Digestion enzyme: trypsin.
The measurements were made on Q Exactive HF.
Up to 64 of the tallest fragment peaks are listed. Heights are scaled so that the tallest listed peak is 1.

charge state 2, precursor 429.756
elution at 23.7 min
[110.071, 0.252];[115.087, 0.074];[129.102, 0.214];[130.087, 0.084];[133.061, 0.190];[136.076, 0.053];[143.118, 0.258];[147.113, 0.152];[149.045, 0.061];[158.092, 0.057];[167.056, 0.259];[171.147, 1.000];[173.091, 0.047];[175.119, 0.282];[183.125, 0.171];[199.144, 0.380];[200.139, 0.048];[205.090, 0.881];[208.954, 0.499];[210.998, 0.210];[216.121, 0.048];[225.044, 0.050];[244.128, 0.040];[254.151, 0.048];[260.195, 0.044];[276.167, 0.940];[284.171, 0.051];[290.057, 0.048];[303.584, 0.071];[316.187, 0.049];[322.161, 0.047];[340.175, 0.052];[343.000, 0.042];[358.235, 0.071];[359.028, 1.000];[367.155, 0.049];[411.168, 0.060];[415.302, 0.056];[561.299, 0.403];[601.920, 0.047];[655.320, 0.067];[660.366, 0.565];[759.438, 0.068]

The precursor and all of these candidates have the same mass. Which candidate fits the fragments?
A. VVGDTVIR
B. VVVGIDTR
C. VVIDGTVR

Answer: B
Count the b and y ions that match: 4 for A, 6 for B and 4 for C.

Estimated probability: 98%
Peak labels:
158.092 y(1)-NH3
171.147 a(2)
175.119 y(1)
199.144 b(2)
244.128 y(4)-NH3²⁺
276.167 y(2)
561.299 y(5)
660.366 y(6)
759.438 y(7)